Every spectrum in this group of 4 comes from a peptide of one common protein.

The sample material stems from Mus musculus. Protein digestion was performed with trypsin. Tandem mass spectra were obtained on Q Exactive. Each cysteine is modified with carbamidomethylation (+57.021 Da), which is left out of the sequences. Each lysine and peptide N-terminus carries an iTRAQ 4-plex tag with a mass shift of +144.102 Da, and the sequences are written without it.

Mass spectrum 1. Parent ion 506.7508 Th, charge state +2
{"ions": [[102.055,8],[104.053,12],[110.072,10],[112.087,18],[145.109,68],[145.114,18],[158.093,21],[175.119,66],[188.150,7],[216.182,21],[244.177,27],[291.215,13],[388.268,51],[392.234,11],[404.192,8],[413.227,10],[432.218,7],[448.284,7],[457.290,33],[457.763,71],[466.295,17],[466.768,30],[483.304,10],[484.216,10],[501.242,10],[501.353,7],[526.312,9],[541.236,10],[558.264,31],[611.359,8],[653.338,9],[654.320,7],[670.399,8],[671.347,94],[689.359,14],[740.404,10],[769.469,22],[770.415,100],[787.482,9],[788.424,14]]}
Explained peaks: y1+ at 175.119, y3+ at 432.218, b1+ at 244.177, y1-NH3+ at 158.093, y4-H3PO4+ at 501.242, y5-H3PO4+ at 558.264, y6-H3PO4+ at 671.347, b4-H3PO4+ at 483.304, b5-H3PO4+ at 611.359, b6-H3PO4+ at 740.404, a1+ at 216.182, parent-H3PO4++ at 457.763, immonium E at 102.055, immonium R-NH3 at 112.087, intact tag at 145.109
Candidate peptides: {"VLGS[Phospho]QER": "99%"}

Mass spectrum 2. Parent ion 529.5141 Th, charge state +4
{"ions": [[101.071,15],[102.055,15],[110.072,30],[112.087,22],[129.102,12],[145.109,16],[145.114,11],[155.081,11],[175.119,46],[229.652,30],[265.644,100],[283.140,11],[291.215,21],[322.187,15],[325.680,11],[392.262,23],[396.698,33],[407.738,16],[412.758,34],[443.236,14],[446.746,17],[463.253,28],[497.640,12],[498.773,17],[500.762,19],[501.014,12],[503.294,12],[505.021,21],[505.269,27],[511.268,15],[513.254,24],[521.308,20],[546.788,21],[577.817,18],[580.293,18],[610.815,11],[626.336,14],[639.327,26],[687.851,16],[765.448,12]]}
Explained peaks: y1+ at 175.119, b3++ at 265.644, b4++ at 322.187, b7++ at 463.253, b8++ at 498.773, y4-H3PO4+ at 443.236, y5-H3PO4+ at 580.293, y8-H3PO4++ at 446.746, y9-H3PO4++ at 511.268, y10-H3PO4++ at 546.788, y11-H3PO4++ at 610.815, y12-H3PO4++ at 639.327, y13-H3PO4++ at 687.851, b3-NH3+ at 513.254, b4-NH3+ at 626.336, parent-H3PO4++++ at 505.021, internal-PG at 155.081, internal-PGQ at 283.140, immonium Q at 101.071, immonium E at 102.055, immonium H at 110.072, immonium R-NH3 at 112.087, intact tag at 145.109, parent-H3PO4++++ isotope at 505.269
Candidate peptides: {"NRDLPGQAEVGRHS[Phospho]QAR": "99%"}

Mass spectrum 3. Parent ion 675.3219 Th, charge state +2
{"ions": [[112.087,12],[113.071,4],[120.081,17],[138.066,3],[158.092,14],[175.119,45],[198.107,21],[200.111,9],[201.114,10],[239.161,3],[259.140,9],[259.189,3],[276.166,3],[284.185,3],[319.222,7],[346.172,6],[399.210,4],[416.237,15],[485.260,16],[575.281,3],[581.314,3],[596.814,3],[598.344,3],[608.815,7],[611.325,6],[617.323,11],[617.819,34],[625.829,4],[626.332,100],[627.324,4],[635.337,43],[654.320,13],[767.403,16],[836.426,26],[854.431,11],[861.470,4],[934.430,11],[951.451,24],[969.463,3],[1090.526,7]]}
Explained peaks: y1+ at 175.119, y2+ at 276.166, y6+ at 654.320, y7+ at 767.403, b2+ at 416.237, y1-NH3+ at 158.092, y2-NH3+ at 259.140, y3-NH3+ at 346.172, y8-H3PO4+ at 836.426, y9-H3PO4+ at 951.451, b2-NH3+ at 399.210, b3-H3PO4+ at 485.260, b4-H3PO4+ at 598.344, parent-H3PO4++ at 626.332, immonium R-NH3 at 112.087, immonium F at 120.081
Candidate peptides: {"RDS[Phospho]LGSFSTR": "99%"}

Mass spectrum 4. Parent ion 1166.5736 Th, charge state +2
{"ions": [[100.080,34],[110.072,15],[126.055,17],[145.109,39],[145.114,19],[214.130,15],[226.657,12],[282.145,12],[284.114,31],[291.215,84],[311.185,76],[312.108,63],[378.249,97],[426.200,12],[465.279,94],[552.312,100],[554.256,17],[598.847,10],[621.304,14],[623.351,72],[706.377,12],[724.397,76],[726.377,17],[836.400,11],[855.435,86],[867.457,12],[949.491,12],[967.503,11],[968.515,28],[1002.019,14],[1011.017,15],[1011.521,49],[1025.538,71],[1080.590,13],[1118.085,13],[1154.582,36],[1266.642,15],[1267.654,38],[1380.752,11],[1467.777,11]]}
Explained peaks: y1+ at 291.215, y2+ at 378.249, y3+ at 465.279, y4+ at 552.312, y5+ at 623.351, y6+ at 724.397, y7+ at 855.435, y8+ at 968.515, y9+ at 1025.538, y10+ at 1154.582, y11+ at 1267.654, y12+ at 1380.752, y13+ at 1467.777, y19++ at 1011.017, b1+ at 312.108, y6-H2O+ at 706.377, y19-H2O++ at 1002.019, b2-H3PO4+ at 311.185, b9-H3PO4+ at 967.503, b10-H3PO4+ at 1080.590, b12-H3PO4+ at 1266.642, a1+ at 284.114, internal-PPS at 282.145, internal-PPSGS at 426.200, internal-PPSGSQ at 554.256, intact tag at 145.109
Candidate peptides: {"S[Phospho]PPSGSQSLLEGIMTASSSK": "99%"}

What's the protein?
182 kDa tankyrase-1-binding protein (Tnks1bp1, P58871).